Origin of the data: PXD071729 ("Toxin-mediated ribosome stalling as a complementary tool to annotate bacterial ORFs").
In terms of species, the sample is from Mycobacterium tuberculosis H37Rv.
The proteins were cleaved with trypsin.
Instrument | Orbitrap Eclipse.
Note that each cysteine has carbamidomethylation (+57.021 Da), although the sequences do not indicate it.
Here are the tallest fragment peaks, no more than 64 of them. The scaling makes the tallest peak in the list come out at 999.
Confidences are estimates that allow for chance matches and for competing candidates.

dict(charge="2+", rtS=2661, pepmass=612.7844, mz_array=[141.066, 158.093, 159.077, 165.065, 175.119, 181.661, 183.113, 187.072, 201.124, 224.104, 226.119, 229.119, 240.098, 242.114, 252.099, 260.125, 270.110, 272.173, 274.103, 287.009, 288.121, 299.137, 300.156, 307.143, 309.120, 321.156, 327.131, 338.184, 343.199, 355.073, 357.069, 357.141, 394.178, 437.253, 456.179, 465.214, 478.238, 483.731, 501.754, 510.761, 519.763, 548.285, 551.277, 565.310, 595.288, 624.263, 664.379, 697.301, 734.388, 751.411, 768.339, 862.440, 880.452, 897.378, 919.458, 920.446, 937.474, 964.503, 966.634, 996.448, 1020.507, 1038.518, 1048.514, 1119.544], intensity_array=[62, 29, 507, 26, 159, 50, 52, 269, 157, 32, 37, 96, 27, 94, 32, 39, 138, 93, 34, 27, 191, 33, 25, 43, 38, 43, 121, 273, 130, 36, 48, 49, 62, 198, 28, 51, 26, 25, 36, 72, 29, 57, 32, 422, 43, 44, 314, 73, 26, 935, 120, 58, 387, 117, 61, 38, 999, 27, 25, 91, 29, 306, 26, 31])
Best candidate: EVVEAMTASCK
How sure: strong, 90%
Modified residues: only the fixed ones
Formula: C49H85N13O19S2
Calculated mass: 1223.5526 Da
Error: +1.3 ppm
Backbone bonds with an ion: 7 of 10
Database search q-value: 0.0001
Protein: Putative malate oxidoreductase [NAD] (mez, P9WK25)
Position in protein: 391-401
Taxon: Mycobacterium tuberculosis
Measured neutral mass: 1223.554 Da
Marked peaks: 307.143 is y2, 394.178 is y3, 465.214 is y4, 697.301 is y6, 768.339 is y7, 897.378 is y8, 996.448 is y9, 229.119 is b2, 201.124 is a2
Another precursor seems to contribute: DATGESVQVYR (2+, m/z 612.80): 175.119 is y1, 187.072 is b2, 288.121 is b3, 338.184 is y2, 437.253 is y3, 565.310 is y4, 664.379 is y5, 751.411 is y6, 880.452 is y7, 937.474 is y8, 1038.518 is y9